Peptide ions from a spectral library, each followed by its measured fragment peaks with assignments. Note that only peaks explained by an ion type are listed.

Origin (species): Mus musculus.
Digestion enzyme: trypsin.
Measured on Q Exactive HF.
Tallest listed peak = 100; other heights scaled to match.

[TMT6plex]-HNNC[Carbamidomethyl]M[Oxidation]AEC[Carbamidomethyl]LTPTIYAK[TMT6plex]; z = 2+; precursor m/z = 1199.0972
[110.072,4] <imm(H)>
[181.097,5] <TP-H2O internal>
[199.108,5] <TP internal>
[230.170,100] <intact tag>
[294.182,3] <LTP-H2O internal>
[312.192,3] <LTP internal>
[339.234,16] <a1>
[367.230,28] <b1>
[376.276,40] <y1>
[447.313,28] <y2>
[453.278,5] <a2>
[481.273,15] <b2>
[567.321,5] <a3>
[595.316,14] <b3>
[610.377,28] <y3>
[723.462,9] <y4>
[727.352,10] <a4>
[755.345,9] <b4>
[838.384,7] <b5-CH4SO>
[909.422,5] <b6-CH4SO>
[921.562,27] <y6>
[1022.611,5] <y7>
[1038.464,8] <b7-CH4SO>
Confidence in the match: 99%